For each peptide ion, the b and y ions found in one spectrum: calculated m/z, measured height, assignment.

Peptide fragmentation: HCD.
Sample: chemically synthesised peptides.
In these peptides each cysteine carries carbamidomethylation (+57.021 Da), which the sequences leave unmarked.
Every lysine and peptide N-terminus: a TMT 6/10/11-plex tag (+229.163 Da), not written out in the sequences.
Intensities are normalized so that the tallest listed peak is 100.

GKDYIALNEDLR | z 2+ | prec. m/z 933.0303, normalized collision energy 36
175.119	17	y1
287.192	1	b1
288.203	100	y2
403.230	6	y3
532.273	2	y4
553.834	9	b6(2+)
610.376	4	b7(2+)
644.450	4	b2
646.315	2	y5
667.398	4	b8(2+)
731.919	4	b9(2+)
759.477	24	b3
789.432	15	b10(2+)
789.938	6	y11(2+)
830.437	4	y7
845.974	4	b11(2+)
922.540	7	b4
943.521	2	y8
1035.624	6	b5
1106.584	18	y9
1219.745	3	b7
1221.611	2	y10
1333.788	1	b8
1462.831	1	b9
1577.858	7	b10
1578.869	4	y11

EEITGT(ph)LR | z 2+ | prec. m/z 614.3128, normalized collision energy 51
175.119	82	y1
288.203	25	y2
359.213	45	b1
488.255	100	b2
601.339	23	b3
702.387	8	b4
759.409	7	b5

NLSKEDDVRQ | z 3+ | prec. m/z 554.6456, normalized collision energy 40
147.076	12	y1
303.178	4	y2
344.213	20	b1
402.246	100	y3
451.297	7	b4(2+)
457.297	7	b2
515.818	5	b5(2+)
517.273	9	y4
544.329	3	b3
573.332	18	b6(2+)
603.320	2	y8(2+)
630.845	79	b7(2+)
632.300	1	y5
659.862	2	y9(2+)
680.380	6	b8(2+)

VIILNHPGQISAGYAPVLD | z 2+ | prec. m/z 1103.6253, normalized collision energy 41
247.129	10	y2
329.239	53	b1
442.323	67	b2
443.250	9	y4
555.407	71	b3
601.366	41	b9(2+)
657.908	10	b10(2+)
668.491	57	b4
701.424	8	b11(2+)
736.943	4	b12(2+)
765.454	13	b13(2+)
782.534	100	b5
846.985	2	b14(2+)
882.504	2	b15(2+)
919.593	41	b6
1073.667	3	b8
1201.725	2	b9
1314.810	2	b10
1401.842	1	b11

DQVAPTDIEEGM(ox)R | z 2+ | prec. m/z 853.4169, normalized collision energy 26
175.119	17	y1
345.197	67	b1
379.176	33	y3
473.256	50	b2
508.218	33	y4
572.324	67	b3
643.361	100	b4
750.345	67	y6
956.489	50	b7

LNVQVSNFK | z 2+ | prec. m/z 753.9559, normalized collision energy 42
343.254	62	b1
376.276	53	y1
457.297	100	b2
523.344	23	y2
556.366	38	b3
637.387	12	y3
684.424	46	b4
724.419	28	y4
783.493	11	b5
823.488	10	y5
870.525	5	b6
951.546	5	y6
984.568	4	b7
1164.657	3	y8